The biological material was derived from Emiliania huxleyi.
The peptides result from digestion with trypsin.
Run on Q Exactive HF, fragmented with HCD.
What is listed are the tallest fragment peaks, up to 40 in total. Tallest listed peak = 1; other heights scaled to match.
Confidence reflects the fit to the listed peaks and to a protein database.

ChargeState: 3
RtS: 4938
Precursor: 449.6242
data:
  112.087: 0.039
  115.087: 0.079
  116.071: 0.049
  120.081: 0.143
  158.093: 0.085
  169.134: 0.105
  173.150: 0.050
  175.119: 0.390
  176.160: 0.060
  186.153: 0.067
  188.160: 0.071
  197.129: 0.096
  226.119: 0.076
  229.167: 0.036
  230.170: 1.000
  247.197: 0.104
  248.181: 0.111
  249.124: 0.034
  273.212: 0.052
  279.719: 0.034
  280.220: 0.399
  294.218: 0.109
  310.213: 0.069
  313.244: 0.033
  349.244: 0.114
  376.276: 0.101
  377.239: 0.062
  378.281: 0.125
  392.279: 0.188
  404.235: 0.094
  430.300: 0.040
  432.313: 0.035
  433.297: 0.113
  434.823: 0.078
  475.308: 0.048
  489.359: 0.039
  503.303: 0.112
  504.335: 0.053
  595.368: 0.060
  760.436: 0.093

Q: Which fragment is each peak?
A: y1 = 175.119; y3 2+ = 226.119; y6 = 760.436; b1 2+ = 294.218; b3 2+ = 392.279; y1-NH3 = 158.093; PVL internal = 310.213; Imm-R-NH3 = 112.087; Imm-F = 120.081; whole tag = 230.170

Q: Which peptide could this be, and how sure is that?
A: {"(+229.16)-K(+229.16)PVLFER": "very likely"}

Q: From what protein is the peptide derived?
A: EF-hand domain-containing protein (EHUX00137_LOCUS1293, A0A7S3RFD1), residues 157 to 163 (other genes whose proteins hold it: 1).

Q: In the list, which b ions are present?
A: b1 and b3.

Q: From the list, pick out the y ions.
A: y1, y3 and y6.